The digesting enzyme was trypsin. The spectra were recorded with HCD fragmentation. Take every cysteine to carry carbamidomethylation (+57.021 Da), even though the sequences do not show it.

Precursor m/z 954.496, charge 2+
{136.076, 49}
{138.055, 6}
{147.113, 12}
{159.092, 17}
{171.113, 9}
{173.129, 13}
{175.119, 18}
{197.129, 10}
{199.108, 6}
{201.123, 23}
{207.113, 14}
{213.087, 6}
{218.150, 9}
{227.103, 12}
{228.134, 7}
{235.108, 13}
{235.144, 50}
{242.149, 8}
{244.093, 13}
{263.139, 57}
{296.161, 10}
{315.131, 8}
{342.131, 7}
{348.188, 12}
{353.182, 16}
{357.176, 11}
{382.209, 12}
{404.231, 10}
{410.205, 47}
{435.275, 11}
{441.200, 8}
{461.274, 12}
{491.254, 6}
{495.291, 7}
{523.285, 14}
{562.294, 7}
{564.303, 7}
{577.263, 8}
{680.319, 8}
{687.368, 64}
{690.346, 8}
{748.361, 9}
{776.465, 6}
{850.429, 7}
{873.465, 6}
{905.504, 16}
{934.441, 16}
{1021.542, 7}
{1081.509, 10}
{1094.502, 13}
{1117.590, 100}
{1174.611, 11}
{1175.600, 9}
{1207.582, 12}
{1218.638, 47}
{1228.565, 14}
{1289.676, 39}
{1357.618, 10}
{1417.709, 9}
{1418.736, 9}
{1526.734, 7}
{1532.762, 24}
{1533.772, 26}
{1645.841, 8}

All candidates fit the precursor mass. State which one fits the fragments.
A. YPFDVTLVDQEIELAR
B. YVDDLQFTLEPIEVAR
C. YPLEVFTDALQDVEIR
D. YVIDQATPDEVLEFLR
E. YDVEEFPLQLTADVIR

Answer: D
Matched ions (b and y): 1 for A, 3 for B, 2 for C, 12 for D and 1 for E.

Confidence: very strong
Peaks accounted for:
136.08 → Imm-Y
171.11 → internal-TP-CO
175.12 → y1
199.11 → internal-TP
213.09 → internal-PD
235.14 → a2
244.09 → internal-DQ
263.14 → b2
315.13 → internal-DQA
342.13 → internal-PDE
357.18 → internal-IDQ
435.28 → y3
441.20 → internal-PDEV
491.25 → b4
690.35 → b6
776.47 → y6
905.50 → y7
1117.59 → y9
1218.64 → y10
1289.68 → y11
1532.76 → y13
1533.77 → y13 13C
1645.84 → y14